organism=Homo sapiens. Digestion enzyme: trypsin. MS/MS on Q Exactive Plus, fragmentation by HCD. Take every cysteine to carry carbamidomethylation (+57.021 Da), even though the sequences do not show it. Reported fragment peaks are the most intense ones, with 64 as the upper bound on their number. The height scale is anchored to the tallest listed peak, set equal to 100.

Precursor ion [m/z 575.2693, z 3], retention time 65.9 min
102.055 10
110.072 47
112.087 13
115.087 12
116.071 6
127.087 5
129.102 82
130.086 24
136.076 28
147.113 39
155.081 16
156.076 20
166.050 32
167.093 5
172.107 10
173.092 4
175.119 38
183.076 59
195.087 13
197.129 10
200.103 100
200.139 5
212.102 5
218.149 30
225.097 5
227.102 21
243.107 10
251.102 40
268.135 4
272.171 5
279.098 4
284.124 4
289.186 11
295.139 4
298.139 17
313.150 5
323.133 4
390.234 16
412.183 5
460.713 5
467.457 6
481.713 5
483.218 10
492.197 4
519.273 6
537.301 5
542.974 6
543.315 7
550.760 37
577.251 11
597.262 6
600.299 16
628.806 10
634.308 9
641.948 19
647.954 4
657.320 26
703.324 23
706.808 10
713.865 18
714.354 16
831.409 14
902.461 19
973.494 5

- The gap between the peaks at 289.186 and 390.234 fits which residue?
  The gap equals 101.048 and corresponds to threonine (T), which has a residue mass of 101.048.

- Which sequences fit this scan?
  AQLGGPEAAKS(ph)DETAAK (prob. 99%)

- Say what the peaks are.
  immonium E 102.06
GP-CO internal 127.09
y1-H2O+ 129.10
y1-NH3+ 130.09
y1+ 147.11
GP internal 155.08
a2+ 172.11
TA internal 173.09
b2-NH3+ 183.08
b2+ 200.10
y2-H2O+ 200.14
GGP internal 212.10
y2+ 218.15
PE internal 227.10
GPE internal 284.12
y3+ 289.19
PEA internal 298.14
y4+ 390.23
y5+ 519.27
y12-H3PO4++ 600.30
y13-H3PO4++ 628.81
y6+ 634.31
y14-H3PO4++ 657.32
y7-H3PO4+ 703.32
y15-H3PO4++ 713.87
y9-H3PO4+ 902.46
y10-H3PO4+ 973.49